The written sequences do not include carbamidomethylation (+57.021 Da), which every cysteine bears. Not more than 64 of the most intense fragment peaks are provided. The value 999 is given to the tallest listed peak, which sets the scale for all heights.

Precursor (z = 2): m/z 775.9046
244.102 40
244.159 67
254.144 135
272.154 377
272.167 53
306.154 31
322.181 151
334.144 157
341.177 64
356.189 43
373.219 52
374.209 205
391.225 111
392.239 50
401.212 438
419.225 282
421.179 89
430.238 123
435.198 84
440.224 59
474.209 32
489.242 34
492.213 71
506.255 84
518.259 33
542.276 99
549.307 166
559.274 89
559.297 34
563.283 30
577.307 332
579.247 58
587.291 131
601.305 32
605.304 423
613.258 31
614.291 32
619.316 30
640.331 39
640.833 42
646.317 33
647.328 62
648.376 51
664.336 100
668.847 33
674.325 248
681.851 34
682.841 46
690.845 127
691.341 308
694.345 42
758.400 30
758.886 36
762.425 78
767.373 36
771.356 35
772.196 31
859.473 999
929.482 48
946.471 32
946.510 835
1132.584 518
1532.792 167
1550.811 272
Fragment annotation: [(322.181, "y2 +FR"), (549.307, "y4 +NI"), (648.376, "y5 +V"), (762.425, "y6 +N"), (859.473, "y7 +P"), (430.238, "y7^2"), (946.510, "y8 +S"), (1132.584, "y9 +W"), (640.331, "y10^2 +F"), (690.845, "y11^2 +T"), (272.154, "b3 +GLT"), (419.225, "b4 +F"), (605.304, "b5 +W"), (929.482, "y8-NH3"), (681.851, "y11-H2O^2"), (254.144, "b3-H2O"), (401.212, "b4-H2O"), (587.291, "b5-H2O"), (674.325, "b6-H2O"), (577.307, "a5"), (435.198, "int TFW"), (640.833, "y10^2+i")]
Peptide: GLTFWSPNVNIFR
Estimated probability: 0.99
Chemical formula: C74H107N19O18; Mass error: -6.1 ppm; Bonds covered: 9 of 12; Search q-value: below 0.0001; Measured neutral mass: 1549.795 Da; Order not fixed by the main ion series: G1-L2, N10-I11, F12-R13

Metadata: Proteins were cut into peptides with trypsin.